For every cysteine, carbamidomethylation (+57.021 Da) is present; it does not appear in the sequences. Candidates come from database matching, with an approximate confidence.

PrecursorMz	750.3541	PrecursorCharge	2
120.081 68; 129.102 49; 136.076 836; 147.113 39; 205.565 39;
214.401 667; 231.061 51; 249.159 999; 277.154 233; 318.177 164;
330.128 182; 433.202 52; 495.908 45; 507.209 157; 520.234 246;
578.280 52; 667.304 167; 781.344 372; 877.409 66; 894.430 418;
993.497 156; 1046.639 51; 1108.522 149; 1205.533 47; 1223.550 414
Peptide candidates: {"YIDDVLNFSDNGK": "99%"}
Formula: C66H98N16O24
Calculated mass: 1498.6940 Da
Mass error: -0.2 ppm
Explained intensity: 85%
Bond coverage: 10 of 12
Residues the ladder does not order: Y1-I2, N11-G12
Ion assignments:
ion	m/z
a2	249.159
Imm-Y	136.076
y8	894.430
y11	1223.550
y7	781.344
y5	520.234
b2	277.154
DDV internal	330.128
y6	667.304
y3	318.177
b4	507.209
y9	993.497
y10	1108.522
Imm-F	120.081
y8-NH3	877.409
y4	433.202
DD internal	231.061
y1-H2O	129.102
y11-H2O	1205.533
y1	147.113

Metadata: The sample: organism: microbial mat metagenome (Epsilon- and Gammaproteobacteria); material: filamentous microbial biofilm; setting: shallow-water marine gas vent, about 3 m depth; extract: total protein, Laemmli buffer and urea, in-gel trypsin digest; method: label-free nanoLC-MS/MS, C18, Q Exactive HF, data-dependent acquisition. The sample was digested using trypsin.